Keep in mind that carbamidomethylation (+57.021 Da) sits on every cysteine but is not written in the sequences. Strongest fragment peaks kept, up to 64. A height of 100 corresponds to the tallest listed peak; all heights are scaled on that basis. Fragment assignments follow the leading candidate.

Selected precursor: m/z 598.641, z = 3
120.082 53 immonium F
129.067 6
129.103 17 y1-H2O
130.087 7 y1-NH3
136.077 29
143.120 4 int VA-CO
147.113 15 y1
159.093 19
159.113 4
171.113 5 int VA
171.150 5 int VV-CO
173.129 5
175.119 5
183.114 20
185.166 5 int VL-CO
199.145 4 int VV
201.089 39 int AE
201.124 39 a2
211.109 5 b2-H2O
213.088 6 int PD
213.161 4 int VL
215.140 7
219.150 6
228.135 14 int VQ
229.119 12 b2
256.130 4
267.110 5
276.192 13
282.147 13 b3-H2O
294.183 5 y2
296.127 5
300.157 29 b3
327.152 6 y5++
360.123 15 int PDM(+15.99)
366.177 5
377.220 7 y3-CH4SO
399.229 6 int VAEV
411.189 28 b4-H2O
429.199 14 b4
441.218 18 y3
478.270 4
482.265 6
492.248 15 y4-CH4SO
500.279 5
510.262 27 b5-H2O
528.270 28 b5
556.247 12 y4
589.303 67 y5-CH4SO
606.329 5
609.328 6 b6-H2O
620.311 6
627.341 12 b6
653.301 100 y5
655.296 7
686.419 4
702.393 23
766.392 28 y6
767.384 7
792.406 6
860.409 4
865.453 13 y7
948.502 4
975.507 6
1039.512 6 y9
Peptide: EVAEVVQSSVLPDM(+15.99)FK
Certainty: 0.99
Modified residues: oxidation on M14
Elemental formula: C79H128N18O27S
Calculated monoisotopic mass: 1792.8917 Da
Share of listed intensity explained: 76%
Cleavages seen: 13 of 15
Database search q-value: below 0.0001
Protein: Aconitate hydratase 1 (ACO1, Q42560)
Position in protein: 599-614
Protein's organism: Arabidopsis thaliana
Order not shown by the fragments: E1-V2

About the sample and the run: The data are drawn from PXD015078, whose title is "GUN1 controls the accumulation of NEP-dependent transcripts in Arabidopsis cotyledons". The sample is from Arabidopsis thaliana. Recorded for this sample: strain: Col-0; genotype: wild type; material: seedlings (cotyledons); treatment: lincomycin; time: 6 days after sowing; extract: soluble protein fraction. The protein sample was treated with trypsin for digestion. Instrument used: Q Exactive.